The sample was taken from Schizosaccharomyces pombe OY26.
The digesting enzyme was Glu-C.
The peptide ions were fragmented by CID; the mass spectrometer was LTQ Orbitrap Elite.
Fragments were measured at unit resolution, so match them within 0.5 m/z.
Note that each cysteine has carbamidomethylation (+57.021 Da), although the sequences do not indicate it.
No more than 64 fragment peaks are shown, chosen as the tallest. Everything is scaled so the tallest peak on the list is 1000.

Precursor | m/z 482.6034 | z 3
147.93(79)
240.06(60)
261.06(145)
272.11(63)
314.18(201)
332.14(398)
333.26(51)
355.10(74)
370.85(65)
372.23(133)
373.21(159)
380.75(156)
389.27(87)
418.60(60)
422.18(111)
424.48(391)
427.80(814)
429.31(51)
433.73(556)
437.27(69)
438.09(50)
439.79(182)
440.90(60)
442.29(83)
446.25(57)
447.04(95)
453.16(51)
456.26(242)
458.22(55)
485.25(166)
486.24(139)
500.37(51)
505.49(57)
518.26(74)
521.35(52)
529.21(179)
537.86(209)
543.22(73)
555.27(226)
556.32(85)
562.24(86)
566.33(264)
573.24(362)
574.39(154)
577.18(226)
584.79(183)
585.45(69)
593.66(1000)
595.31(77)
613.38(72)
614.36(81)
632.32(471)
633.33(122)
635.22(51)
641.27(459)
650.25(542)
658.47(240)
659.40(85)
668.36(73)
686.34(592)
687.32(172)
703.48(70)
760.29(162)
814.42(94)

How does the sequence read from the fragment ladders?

The precursor has m/z 482.6034 and charge 3+, which gives a neutral mass of 1444.788 Da.

y ions: C-terminus first, starting mass water plus a proton (19.018):
y1 147.93: +128.91 = E
y2 261.06: +113.13 = L/I
y3 389.27: +128.21 = K/Q
y4 518.26: +128.99 = E
y5 632.32: +114.06 = N
y6 760.29: +127.97 = K/Q
What is left from the last y ion to MH+: 685.51 = an unread stretch

b fragments, read from the N-terminus, starting with one proton (1.007):
b2 272.11: +271.10 = possibly D + R
b3 373.21: +101.10 = T
b5 573.24: +200.03 = possibly A + E, or L/I + S, or T + V
b6 686.34: +113.10 = L/I
b7 814.42: +128.08 = K/Q

Together the steps give [271.10]T[200.03]L(K/Q)NE(K/Q)LE, with each open stretch written as its mass. L stands for leucine or isoleucine, which have the same mass.

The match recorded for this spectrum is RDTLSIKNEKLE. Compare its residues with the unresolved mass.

271.10: RD, 271.128 by calculation
200.03: LS, 200.116 by calculation
The whole peptide comes to 1444.789 Da, against 1444.788 measured.

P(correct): 0.99
Marked peaks: y1 at 147.93; y2 at 261.06; b2 at 272.11; b3-18 at 355.10; b3 at 373.21; y6(2+) at 380.75; y3 at 389.27; b11(3+) at 433.73; y7(2+) at 437.27; a4 at 458.22; y4 at 518.26; b9(2+) at 529.21; b5-18 at 555.27; b5-18 13C at 556.32; b5 at 573.24; b5 13C at 574.39; b10(2+) at 593.66; y5 at 632.32; y5 13C at 633.33; b11(2+) at 650.25; b6-18 at 668.36; b6 at 686.34; b6 13C at 687.32; y6 at 760.29; b7 at 814.42